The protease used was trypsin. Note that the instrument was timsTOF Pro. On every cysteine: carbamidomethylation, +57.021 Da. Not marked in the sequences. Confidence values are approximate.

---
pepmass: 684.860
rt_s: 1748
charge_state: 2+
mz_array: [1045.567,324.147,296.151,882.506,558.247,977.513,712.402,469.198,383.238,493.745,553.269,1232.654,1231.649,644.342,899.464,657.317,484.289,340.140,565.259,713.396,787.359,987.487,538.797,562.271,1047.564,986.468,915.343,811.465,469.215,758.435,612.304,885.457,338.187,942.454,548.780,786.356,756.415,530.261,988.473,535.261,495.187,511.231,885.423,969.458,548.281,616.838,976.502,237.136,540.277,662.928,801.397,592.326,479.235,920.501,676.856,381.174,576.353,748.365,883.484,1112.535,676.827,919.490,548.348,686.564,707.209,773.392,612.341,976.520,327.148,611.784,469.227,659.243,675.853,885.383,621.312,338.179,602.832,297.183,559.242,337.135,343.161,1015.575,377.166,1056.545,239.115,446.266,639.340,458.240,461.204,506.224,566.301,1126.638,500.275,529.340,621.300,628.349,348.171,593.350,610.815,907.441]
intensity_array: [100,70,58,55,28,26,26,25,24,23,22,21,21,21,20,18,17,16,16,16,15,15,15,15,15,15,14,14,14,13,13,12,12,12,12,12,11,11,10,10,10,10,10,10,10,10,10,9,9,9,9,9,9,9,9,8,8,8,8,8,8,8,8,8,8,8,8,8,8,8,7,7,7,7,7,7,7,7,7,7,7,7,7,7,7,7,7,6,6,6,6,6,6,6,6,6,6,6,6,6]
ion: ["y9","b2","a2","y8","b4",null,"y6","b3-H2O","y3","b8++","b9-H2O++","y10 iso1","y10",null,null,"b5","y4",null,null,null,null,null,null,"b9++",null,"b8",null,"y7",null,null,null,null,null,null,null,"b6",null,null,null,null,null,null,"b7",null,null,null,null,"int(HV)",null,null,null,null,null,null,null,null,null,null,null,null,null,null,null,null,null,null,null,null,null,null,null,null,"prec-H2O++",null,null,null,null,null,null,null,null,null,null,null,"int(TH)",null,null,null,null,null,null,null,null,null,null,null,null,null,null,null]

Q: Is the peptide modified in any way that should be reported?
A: None.

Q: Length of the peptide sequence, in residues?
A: 11 amino acid residues.

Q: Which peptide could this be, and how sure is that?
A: HWYAVEVTHVK (prob. 0.99)